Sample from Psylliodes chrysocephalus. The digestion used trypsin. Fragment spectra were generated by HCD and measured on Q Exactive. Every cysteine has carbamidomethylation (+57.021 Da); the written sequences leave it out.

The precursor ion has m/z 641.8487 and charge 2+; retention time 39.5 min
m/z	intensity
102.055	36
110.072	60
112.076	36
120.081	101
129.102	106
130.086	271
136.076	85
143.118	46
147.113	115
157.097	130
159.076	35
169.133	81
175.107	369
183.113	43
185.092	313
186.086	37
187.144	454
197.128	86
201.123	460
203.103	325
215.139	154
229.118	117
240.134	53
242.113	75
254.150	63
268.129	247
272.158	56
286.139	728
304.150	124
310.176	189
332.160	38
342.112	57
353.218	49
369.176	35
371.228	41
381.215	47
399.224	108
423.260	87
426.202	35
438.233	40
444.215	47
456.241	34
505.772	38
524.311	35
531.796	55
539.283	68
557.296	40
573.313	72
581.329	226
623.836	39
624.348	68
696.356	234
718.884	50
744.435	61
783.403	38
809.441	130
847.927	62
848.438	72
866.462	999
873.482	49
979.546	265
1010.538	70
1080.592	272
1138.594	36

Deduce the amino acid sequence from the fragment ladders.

The uncharged mass of the precursor at m/z 641.8487 (2+) is 1281.683 Da.

The y-ion series, read from the C-terminus, with a start of 19.018 (water plus a proton):
y1 147.113: +128.095 = K
y2 310.176: +163.063 = Y
y3 423.260: +113.084 = L/I
y4 524.311: +101.051 = T
y5 581.329: +57.018 = G
y6 696.356: +115.027 = D
y7 809.441: +113.085 = L/I
y8 866.462: +57.021 = G
y9 979.546: +113.084 = L/I
y10 1080.592: +101.046 = T
From: last y ion; to: whole peptide (MH+); difference: 202.10 = tentatively T + T

b-ion series, N-terminus onward, starting at 1.007 (a proton):
b2 203.103: +202.096 = a gap that could be A + M, or T + T
b3 304.150: +101.047 = T

The steps fix [202.096]TLGLDGTLYK, where a mass stands for residues that they leave open. I and L are not distinguished.

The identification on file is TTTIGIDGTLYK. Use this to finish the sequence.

- TT: calculated 202.095, observed 202.096
The peptide's calculated mass is 1281.682 Da.

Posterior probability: 0.99
Explained peaks:
m/z 129.102: y1-H2O
m/z 130.086: y1-NH3
m/z 136.076: imm. Y
m/z 147.113: y1
m/z 159.076: internal GT
m/z 175.107: a2
m/z 185.092: b2-H2O
m/z 187.144: internal TI-CO
m/z 197.128: internal TI-H2O
m/z 201.123: internal ID-CO
m/z 203.103: b2
m/z 215.139: internal TI
m/z 229.118: internal ID
m/z 254.150: internal TIG-H2O
m/z 272.158: internal TIG
m/z 286.139: b3-H2O
m/z 304.150: b3
m/z 310.176: y2
m/z 399.224: b4-H2O
m/z 423.260: y3
m/z 456.241: b5-H2O
m/z 524.311: y4
m/z 531.796: y10-H2O 2+
m/z 581.329: y5
m/z 696.356: y6
m/z 809.441: y7
m/z 866.462: y8
m/z 979.546: y9
m/z 1080.592: y10